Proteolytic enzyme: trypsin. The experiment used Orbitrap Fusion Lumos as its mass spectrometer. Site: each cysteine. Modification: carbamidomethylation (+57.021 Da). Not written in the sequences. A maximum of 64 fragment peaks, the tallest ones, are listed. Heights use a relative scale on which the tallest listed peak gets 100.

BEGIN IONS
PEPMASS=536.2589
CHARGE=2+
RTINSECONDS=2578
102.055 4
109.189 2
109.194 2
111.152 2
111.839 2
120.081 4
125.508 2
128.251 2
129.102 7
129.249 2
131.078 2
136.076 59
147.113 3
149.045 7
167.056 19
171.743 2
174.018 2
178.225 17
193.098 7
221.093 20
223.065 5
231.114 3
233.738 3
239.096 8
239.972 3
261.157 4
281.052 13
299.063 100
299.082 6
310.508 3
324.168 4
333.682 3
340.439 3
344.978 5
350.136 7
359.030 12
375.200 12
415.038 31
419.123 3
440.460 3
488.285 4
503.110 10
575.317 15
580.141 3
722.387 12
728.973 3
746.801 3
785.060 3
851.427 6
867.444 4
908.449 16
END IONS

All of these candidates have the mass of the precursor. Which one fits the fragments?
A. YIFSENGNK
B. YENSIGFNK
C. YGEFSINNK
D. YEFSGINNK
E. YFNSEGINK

The answer is C, YGEFSINNK. b and y ions matched to peaks: 3 for A, 3 for B, 10 for C, 5 for D and 4 for E.

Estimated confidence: 99%
Peak annotations:
- 147.113: y(1)
- 261.157: y(2)
- 375.200: y(3)
- 488.285: y(4)
- 575.317: y(5)
- 722.387: y(6)
- 851.427: y(7)
- 908.449: y(8)
- 221.093: b(2)
- 350.136: b(3)
- 129.102: y(1)-H2O
- 193.098: a(2)
- 102.055: imm E
- 120.081: imm F
- 136.076: imm Y